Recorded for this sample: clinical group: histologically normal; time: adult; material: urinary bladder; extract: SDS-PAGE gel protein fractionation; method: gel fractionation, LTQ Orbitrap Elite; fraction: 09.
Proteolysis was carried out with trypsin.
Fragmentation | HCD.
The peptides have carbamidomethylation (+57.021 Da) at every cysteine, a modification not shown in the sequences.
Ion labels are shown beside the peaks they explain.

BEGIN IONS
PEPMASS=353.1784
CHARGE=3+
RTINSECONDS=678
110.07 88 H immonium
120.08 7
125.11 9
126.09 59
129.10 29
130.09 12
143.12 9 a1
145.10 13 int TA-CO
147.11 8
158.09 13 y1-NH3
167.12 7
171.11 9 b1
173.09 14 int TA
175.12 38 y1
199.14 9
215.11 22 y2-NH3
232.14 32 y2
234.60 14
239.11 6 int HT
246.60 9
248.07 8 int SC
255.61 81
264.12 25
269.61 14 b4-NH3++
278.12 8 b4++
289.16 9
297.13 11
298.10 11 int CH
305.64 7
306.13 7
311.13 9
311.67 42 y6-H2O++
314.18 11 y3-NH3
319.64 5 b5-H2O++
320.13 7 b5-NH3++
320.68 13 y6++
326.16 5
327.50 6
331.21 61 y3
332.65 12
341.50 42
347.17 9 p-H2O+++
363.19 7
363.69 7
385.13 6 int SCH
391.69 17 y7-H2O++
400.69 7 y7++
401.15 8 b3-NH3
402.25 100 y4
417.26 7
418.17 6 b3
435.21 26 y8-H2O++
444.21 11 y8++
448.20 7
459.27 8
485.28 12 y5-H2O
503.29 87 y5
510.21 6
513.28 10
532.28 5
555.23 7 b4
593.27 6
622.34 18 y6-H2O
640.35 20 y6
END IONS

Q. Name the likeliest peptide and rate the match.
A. [Acetyl]-KSCHTAVGR [very strong]